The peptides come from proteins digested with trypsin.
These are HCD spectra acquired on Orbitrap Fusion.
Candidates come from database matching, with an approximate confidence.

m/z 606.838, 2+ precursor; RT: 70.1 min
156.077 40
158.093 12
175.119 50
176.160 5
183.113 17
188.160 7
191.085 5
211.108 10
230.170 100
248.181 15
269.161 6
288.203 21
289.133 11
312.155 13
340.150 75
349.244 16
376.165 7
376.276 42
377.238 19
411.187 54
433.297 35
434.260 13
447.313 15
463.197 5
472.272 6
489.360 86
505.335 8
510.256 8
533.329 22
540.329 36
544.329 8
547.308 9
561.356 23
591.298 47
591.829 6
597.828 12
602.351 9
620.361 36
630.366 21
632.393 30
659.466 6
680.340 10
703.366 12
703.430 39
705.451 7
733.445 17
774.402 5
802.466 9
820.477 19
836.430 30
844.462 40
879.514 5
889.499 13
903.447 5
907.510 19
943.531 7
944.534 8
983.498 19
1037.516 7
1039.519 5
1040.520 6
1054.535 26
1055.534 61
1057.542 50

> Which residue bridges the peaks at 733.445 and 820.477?
The gap amounts to 87.032; the matching residue is serine (S) at residue mass 87.032.

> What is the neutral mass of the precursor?
1211.661 Da, calculated as (m/z − 1.00728) × 2.

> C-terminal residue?
Arginine [R].

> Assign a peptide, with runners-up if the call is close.
[TMT6plex]-FGVSLSSMR
Confidence: very likely
Other candidates: nothing close

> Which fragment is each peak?
- y1, 175.12
- y6, 680.34
- y8, 836.43
- b1, 377.24
- b2, 434.26
- b3, 533.33
- b4, 620.36
- b5, 733.45
- b6, 820.48
- b7, 907.51
- y1-17, 158.09
- y2-17, 289.13
- y3-17, 376.17
- y4-17, 463.20
- b4-18, 602.35
- b6-18, 802.47
- b7-18, 889.50
- a1, 349.24
- a3, 505.34
- a5, 705.45
- a7, 879.51
- prec-18^2, 597.83
- tag ion, 230.17

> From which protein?
FI07842p (CG31937-RA, B5RJP0), residues 49 to 57; it is shared, with other genes numbering 2.

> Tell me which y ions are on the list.
y1, y6 and y8.